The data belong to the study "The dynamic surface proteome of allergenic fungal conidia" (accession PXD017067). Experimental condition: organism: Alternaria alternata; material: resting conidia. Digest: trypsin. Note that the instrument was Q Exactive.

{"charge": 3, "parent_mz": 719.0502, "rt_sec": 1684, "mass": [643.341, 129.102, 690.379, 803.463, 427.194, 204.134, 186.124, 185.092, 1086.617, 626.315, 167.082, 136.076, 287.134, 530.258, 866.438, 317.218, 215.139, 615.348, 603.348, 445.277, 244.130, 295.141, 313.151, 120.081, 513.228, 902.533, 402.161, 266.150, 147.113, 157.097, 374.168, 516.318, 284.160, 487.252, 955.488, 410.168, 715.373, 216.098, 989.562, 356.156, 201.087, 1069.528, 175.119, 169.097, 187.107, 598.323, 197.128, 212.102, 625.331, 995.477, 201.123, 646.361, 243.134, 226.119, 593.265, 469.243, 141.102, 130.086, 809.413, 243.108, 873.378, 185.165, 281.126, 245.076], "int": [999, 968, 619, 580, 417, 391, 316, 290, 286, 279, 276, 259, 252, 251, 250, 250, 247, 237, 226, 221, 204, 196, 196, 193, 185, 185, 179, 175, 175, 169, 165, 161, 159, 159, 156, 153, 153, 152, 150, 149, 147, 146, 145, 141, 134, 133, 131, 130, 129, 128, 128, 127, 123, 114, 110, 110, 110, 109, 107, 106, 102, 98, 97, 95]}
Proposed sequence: KDTNAIPSQNPSVISSAGAIGK
Confidence: very high
Modifications: none
Share of listed intensity explained: 75%
Backbone bonds with an ion: 15 of 21
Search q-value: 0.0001
Ion assignments: 147.113 y1, 204.134 y2, 317.218 y3, 445.277 y5, 516.318 y6, 603.348 y7, 690.379 y8, 803.463 y9, 902.533 y10, 989.562 y11, 1086.617 y12, 244.130 b2, 530.258 b5, 643.341 b6, 955.488 b9, 1069.528 b10, 129.102 y1-H2O, 130.086 y1-NH3, 186.124 y2-H2O, 187.107 y2-NH3, 226.119 b2-H2O, 513.228 b5-NH3, 625.331 b6-H2O, 626.315 b6-NH3, 809.413 b8-H2O, 469.243 b9-H2O^2, 615.348 a6, 157.097 internal PS-CO, 167.082 internal PS-H2O, 185.092 internal PS, 201.123 internal IS, 212.102 internal NP, 216.098 internal TN, 243.108 internal QN, 266.150 internal PSV-H2O, 284.160 internal PSV, 287.134 internal TNA, 295.141 internal PSQ-H2O, 313.151 internal PSQ, 402.161 internal DTNA, 427.194 internal PSQN